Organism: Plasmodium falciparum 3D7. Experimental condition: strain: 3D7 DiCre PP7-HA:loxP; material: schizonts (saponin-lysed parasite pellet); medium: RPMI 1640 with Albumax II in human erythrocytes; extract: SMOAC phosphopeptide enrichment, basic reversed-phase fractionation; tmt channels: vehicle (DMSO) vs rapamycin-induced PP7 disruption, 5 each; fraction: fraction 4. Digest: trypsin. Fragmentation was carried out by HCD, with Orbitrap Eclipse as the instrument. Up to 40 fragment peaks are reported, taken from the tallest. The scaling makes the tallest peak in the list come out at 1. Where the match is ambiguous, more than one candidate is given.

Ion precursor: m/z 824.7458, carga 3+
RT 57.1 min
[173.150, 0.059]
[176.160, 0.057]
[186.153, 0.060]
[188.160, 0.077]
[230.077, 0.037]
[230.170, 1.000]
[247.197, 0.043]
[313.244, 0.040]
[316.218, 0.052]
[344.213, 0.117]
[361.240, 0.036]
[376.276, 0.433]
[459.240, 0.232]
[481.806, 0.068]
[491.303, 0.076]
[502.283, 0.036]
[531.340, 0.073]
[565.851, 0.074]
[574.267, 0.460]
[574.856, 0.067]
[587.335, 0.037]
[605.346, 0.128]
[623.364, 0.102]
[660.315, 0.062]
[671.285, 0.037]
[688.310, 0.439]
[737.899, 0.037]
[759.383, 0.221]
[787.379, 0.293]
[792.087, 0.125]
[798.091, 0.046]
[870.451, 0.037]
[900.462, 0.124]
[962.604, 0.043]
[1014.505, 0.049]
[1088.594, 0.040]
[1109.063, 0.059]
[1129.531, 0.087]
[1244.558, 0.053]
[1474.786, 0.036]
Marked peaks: internal DN at 230.077 | cleaved tag at 230.170 | a1 at 316.218 | b1 at 344.213 | y1 at 376.276 | b2 at 459.240 | y4 2+ at 481.806 | y2 at 491.303 | y5 2+ at 531.340 | y6-H3PO4 2+ at 565.851 | b3 at 574.267 | y3-H2O at 587.335 | y3 at 605.346 | y7-H3PO4 2+ at 623.364 | a4 at 660.315 | b4-NH3 at 671.285 | b4 at 688.310 | y9-H3PO4 2+ at 737.899 | a5 at 759.383 | b5 at 787.379 | precursor-H3PO4 3+ at 792.087 | b6 at 900.462 | y4 at 962.604 | b7 at 1014.505 | b8 at 1129.531 | b9 at 1244.558 | y9-H3PO4 at 1474.786
Ranking:
- [TMT6plex]-NDDNVINDDS[Phospho]VK[TMT6plex]NDK[TMT6plex] - secure, 99%
Monoisotopic mass: 2471.2150 Da; Mass error: +0.2 ppm; Bond coverage: 14 of 14; Protein: Probable cytosolic iron-sulfur protein assembly protein CIAO1 homolog (PF3D7_1209400, Q8I5V5); Residues: 258-272; Species: Plasmodium falciparum; Precursor neutral mass: 2471.216 Da; Residues whose order the peaks leave open: none